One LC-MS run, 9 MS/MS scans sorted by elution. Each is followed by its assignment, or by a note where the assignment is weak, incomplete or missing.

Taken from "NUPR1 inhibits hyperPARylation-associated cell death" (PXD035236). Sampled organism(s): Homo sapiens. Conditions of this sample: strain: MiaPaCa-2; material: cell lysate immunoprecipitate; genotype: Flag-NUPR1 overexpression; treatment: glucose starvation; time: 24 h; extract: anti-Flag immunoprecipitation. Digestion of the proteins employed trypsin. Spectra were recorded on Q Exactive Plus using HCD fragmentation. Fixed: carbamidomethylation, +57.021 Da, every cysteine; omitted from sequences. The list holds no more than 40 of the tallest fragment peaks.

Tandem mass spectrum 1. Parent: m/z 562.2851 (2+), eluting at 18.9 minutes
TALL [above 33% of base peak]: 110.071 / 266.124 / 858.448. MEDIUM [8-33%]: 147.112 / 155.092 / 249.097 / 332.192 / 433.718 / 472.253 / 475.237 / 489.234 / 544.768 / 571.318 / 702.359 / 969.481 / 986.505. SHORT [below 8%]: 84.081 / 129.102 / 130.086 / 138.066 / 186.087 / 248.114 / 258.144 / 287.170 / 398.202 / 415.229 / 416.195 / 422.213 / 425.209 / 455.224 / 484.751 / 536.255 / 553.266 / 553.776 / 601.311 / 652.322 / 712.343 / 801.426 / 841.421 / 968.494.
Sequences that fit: {"HQTTHTRDK": "25%", "[+26.0157]-GYISHQHQK": "15%"}
More than one peptide fits the precursor and some of the fragments.
Labelled peaks, taking the likeliest candidate: Imm-H (110.071), b2 (266.124), y7 (858.448), b2-NH3 (249.097), y8 (986.505), y8-NH3 (969.481), b8^2 (489.234), y1 (147.112), b2-H2O (248.114), parent-NH3^2 (553.776), y8-H2O^2 (484.751), y1-H2O (129.102), y7-NH3 (841.421), y1-NH3 (130.086), Imm-K-NH3 (84.081), y8-H2O (968.494)

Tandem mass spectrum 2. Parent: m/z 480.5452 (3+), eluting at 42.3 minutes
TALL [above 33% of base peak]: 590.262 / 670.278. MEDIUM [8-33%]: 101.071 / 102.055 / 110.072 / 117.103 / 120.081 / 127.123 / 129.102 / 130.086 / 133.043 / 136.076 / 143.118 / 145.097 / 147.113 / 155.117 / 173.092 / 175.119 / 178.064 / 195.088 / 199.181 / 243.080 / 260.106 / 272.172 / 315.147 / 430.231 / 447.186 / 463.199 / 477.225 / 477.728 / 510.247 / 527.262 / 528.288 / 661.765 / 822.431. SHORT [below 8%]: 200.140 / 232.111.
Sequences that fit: {"VCCCCSALRPR selected as M+1": "99%"}
Cleavages seen: 6 of 10; From protein: Protein EFR3 homolog A (EFR3A, Q14156)
Labelled peaks: y9^2 (590.262), y10^2 (670.278), y8^2 (510.247), Imm-C(cam) (133.043), y1 (175.119), y7^2 (430.231), y2 (272.172), y10^3 (447.186), y10-NH3^2 (661.765), b2 (260.106), a2 (232.111)

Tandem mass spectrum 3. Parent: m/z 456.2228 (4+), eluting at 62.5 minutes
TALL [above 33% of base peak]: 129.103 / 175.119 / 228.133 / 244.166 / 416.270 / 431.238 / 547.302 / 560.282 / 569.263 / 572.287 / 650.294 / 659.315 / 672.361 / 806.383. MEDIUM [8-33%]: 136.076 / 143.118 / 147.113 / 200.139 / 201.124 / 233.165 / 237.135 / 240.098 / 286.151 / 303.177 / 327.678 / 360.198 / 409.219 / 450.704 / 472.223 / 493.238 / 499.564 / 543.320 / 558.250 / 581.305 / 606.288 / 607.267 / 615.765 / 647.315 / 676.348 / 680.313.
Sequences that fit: {"VQVHKN[+0.9840]GDHFSYFSR": "90%"}
Cleavages seen: 9 of 14; From protein: DNA ligase 3 (LIG3, P49916)
Labelled peaks: y5 (659.315), y6 (806.383), y1 (175.119), y4 (572.287), b2 (228.133), y10^2 (615.765), Imm-Y (136.076), y9^2 (558.250), y3 (409.219), a2 (200.139), y7^2 (472.223)

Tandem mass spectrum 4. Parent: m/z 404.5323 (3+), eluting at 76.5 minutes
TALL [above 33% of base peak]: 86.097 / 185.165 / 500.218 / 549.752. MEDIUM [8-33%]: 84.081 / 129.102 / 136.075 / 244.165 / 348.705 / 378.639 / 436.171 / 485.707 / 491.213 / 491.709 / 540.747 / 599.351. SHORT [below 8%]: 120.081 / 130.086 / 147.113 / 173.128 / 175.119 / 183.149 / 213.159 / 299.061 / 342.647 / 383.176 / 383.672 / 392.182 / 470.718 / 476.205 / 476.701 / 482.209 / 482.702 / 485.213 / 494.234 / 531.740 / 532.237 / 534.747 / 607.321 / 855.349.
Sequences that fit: {"LVSESSDVLPK plus a calcium ion in place of two protons (+37.947 Da), site not determined": "90%"}
From protein: Keratin, type II cytoskeletal 8 (KRT8, P05787)
Labelled peaks: Imm-L/I (86.097), y10^2 (549.752), y9^2 (500.218), a2 (185.165), y10-H2O^2 (540.747), y9-H2O^2 (491.213), Imm-K-NH3 (84.081), y9-NH3^2 (491.709), y2 (244.165), y1-H2O (129.102), y1 (147.113), y7-H2O^2 (383.176), y7^2 (392.182), b2 (213.159), y1-NH3 (130.086), y7-NH3^2 (383.672)

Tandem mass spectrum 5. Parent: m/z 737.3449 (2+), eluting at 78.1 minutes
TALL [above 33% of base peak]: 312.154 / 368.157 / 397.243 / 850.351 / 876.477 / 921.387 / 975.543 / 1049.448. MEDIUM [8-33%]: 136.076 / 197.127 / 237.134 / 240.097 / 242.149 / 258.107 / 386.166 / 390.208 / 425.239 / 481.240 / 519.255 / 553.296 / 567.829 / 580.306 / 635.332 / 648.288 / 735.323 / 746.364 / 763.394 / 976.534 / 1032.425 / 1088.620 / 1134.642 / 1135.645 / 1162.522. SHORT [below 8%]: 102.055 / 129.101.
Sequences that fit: {"[+26.0157]-LGDLQADSEESQR": "90%"}
Cleavages seen: 9 of 12; From protein: Unconventional myosin-XVIIIa (MYO18A, Q92614)
Labelled peaks: b3 (312.154), y8 (921.387), y9 (1049.448), y7 (850.351), a4 (397.243), y6 (735.323), b4 (425.239), y9-NH3 (1032.425), b5 (553.296), y3 (390.208), b2 (197.127), y5 (648.288), int LQ (242.149), y10 (1162.522), y4 (519.255), Imm-E (102.055)

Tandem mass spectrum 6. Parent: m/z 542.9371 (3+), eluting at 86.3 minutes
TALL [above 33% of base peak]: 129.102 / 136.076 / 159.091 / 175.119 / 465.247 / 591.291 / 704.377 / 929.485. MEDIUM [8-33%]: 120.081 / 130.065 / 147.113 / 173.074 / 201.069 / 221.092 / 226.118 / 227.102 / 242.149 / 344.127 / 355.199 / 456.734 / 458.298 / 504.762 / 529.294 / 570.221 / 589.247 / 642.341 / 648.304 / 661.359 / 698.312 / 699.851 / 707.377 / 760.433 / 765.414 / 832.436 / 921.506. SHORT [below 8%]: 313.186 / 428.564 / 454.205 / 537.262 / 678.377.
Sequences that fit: {"M[+15.9949]VD[-18.0106]PEKPQLGMIDR": "80%"}
Labelled peaks: y5 (591.291), y8^2 (465.247), y8 (929.485), y6 (704.377), y1 (175.119), b5 (570.221), y11^2 (642.341), b3 (344.127), int PEK (355.199), y7 (832.436), b6 (698.312), y9^2 (529.294), y8-NH3^2 (456.734), y11^3 (428.564), parent-NH3^3 (537.262)

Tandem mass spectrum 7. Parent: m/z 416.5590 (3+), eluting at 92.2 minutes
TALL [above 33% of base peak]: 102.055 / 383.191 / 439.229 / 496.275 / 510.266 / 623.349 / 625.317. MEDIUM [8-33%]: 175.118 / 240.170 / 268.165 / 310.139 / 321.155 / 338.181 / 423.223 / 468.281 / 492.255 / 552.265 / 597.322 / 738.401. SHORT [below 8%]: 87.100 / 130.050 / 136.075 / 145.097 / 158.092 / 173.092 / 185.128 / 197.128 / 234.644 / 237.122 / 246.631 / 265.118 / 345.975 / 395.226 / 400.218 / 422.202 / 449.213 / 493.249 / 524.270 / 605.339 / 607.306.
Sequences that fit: {"DVPLAELTFSR": "75%"}
Labelled peaks: y4 (510.266), b6 (625.317), b5 (496.275), Imm-E (102.055), y5 (623.349), y1 (175.118), y4-H2O (492.255), a5 (468.281), b7 (738.401), a6 (597.322), y5-H2O (605.339), int VP (197.128), y1-NH3 (158.092), int LA (185.128), b6-H2O (607.306), y4-H2O^2 (246.631)

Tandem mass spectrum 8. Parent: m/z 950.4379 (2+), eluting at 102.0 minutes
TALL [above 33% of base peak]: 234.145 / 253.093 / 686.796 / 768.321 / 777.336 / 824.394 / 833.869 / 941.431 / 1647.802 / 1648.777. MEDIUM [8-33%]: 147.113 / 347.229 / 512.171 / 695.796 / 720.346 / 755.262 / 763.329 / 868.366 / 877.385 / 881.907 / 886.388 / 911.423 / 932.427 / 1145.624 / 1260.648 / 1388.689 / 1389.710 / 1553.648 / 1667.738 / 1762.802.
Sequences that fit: no peptide assigned

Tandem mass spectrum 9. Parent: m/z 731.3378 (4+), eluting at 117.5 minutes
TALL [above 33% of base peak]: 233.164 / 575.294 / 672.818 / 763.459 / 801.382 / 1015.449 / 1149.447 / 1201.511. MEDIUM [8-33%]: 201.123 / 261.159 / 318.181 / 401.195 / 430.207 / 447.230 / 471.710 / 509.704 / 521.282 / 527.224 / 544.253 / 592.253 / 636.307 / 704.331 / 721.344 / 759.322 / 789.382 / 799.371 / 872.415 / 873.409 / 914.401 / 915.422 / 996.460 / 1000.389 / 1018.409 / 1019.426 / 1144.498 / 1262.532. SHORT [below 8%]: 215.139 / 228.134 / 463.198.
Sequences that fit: {"SSQHSLCSMMIVDTPGFQNPEQGGSAR selected as M+1": "90%"}
Cleavages seen: 10 of 26; From protein: Unconventional myosin-XVIIIa (MYO18A, Q92614)
Labelled peaks: y8 (801.382), y13^2 (672.818), y6 (575.294), b10 (1149.447), y9 (915.422), y5 (447.230), y5-NH3 (430.207), b9 (1018.409), y8^2 (401.195), y7 (704.331), b5 (527.224), int SL (201.123), b11 (1262.532), b9^2 (509.704), int PGFQN (544.253), b9-H2O (1000.389)